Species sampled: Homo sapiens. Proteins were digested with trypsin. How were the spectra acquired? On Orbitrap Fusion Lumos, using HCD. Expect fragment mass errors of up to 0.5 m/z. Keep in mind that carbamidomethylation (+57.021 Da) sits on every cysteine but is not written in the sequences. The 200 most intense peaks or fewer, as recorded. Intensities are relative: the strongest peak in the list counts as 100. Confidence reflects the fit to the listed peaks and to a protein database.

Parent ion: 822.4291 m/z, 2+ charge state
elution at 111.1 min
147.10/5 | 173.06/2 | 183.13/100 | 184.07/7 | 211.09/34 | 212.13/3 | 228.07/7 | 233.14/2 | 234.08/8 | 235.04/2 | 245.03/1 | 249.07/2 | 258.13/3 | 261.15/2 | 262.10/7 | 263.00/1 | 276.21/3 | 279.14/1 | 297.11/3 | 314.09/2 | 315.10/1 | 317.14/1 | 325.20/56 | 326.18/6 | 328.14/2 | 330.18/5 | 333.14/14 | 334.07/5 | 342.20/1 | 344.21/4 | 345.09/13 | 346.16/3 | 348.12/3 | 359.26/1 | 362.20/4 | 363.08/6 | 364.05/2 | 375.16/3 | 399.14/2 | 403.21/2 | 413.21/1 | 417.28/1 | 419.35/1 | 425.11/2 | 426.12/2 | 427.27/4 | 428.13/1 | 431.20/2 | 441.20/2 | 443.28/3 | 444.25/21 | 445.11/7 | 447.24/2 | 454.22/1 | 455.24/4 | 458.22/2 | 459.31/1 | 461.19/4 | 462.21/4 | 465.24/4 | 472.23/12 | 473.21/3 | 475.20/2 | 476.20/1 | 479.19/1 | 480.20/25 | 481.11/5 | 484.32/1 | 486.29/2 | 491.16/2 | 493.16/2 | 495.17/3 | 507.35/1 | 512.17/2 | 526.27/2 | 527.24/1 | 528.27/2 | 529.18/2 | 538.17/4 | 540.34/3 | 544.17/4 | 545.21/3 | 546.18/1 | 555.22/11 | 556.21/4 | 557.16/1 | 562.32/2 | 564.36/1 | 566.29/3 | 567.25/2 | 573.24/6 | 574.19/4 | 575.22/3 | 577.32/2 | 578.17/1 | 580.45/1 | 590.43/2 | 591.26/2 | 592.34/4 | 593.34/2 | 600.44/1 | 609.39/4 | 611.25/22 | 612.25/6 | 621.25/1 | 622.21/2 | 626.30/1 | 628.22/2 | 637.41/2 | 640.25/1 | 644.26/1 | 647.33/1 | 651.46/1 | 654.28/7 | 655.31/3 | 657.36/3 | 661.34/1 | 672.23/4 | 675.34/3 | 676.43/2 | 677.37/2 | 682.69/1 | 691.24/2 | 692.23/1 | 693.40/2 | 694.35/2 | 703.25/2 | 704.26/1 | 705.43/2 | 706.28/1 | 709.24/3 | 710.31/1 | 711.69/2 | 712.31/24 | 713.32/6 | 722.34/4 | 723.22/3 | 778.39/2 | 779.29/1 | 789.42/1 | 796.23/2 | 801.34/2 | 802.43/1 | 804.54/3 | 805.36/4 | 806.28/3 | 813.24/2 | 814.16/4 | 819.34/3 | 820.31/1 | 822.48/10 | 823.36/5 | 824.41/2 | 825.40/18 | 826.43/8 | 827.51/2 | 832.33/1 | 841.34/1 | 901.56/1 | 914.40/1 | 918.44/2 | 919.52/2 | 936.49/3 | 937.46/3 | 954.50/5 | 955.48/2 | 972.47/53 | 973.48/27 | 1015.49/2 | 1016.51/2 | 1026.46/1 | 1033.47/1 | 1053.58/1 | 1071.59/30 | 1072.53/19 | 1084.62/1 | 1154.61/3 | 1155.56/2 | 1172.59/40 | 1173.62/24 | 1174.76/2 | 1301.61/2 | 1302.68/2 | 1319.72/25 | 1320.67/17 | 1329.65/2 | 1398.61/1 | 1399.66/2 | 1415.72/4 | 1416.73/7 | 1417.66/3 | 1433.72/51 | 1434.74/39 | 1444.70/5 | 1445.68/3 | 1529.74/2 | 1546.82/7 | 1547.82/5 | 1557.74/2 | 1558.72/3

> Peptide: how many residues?
Number of residues: 14.

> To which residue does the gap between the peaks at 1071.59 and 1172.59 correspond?
The gap comes to 101.00. The residue that fits is threonine (T), residue mass 101.05.

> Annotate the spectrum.
y1 +K at 147.10 | y2 +E at 276.21 | y3 +G at 333.14 | y4 +F at 480.20 | y5 +M at 611.25 | y6 +T at 712.31 | y7 +L at 825.40 | y8 +F at 972.47 | y9 +V at 1071.59 | y10 +T at 1172.59 | y11 +F at 1319.72 | y12 +N at 1433.72 | y13 +I at 1546.82 | b2 +PI at 211.09 | b3 +N at 325.20 | b4 +F at 472.23 | b5 +T at 573.24 | b7 +VF at 819.34 | y2-H2O at 258.13 | y6-H2O at 694.35 | y8-H2O at 954.50 | y10-H2O at 1154.61 | y11-H2O at 1301.61 | y12-H2O at 1415.72 | y12-NH3 at 1416.73 | b4-NH3 at 455.24 | b5-H2O at 555.22 | b6-H2O at 654.28 | b9-H2O at 1015.49 | a2 at 183.13 | a3 at 297.11 | a4 at 444.25 | b4 iso1 at 473.21 | y4 iso1 at 481.11 | y5 iso1 at 612.25 | y6 iso1 at 713.32 | b7 iso1 at 820.31 | y7 iso1 at 826.43 | y8 iso1 at 973.48 | y9 iso1 at 1072.53 | y10 iso1 at 1173.62 | y11-H2O iso1 at 1302.68 | y11 iso1 at 1320.67 | y12-NH3 iso1 at 1417.66 | y12 iso1 at 1434.74 | y13 iso1 at 1547.82

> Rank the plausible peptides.
PINFTVFLTMFGEK (99%)

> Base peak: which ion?
The ion observed at m/z 183.13 is a2. It represents the first 2 residues (PI), charge 1+, minus CO.

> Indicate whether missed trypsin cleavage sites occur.
No, none.

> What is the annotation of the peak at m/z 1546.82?
The signal at m/z 1546.82 corresponds to y13, namely the last 13 residues (INFTVFLTMFGEK), charge 1+.